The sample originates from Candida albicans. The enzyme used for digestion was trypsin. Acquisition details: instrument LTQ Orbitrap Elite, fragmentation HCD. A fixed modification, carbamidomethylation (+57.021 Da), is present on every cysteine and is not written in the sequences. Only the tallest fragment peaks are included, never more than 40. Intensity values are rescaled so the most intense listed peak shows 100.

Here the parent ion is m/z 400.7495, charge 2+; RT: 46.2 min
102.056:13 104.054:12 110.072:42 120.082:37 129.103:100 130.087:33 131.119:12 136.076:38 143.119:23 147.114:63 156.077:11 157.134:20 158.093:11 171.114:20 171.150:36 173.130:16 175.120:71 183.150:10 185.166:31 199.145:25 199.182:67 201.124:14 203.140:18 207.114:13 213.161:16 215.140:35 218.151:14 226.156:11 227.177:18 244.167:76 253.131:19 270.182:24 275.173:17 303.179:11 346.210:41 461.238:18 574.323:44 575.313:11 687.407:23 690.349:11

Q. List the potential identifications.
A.
1. ILLDAGAK (99%)

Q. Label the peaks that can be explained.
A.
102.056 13 n/a
104.054 12 n/a
110.072 42 n/a
120.082 37 n/a
129.103 100 y1-18
130.087 33 y1-17
131.119 12 n/a
136.076 38 n/a
143.119 23 n/a
147.114 63 y1
156.077 11 n/a
157.134 20 n/a
158.093 11 n/a
171.114 20 n/a
171.150 36 n/a
173.130 16 n/a
175.120 71 n/a
183.150 10 n/a
185.166 31 n/a
199.145 25 n/a
199.182 67 a2
201.124 14 y2-17
203.140 18 n/a
207.114 13 n/a
213.161 16 n/a
215.140 35 n/a
218.151 14 y2
226.156 11 n/a
227.177 18 b2
244.167 76 n/a
253.131 19 n/a
270.182 24 n/a
275.173 17 y3
303.179 11 n/a
346.210 41 y4
461.238 18 y5
574.323 44 y6
575.313 11 n/a
687.407 23 y7
690.349 11 n/a

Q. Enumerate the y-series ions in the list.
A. y1, y2, y3, y4, y5, y6 and y7.

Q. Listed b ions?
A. b2.

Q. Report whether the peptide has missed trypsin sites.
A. None.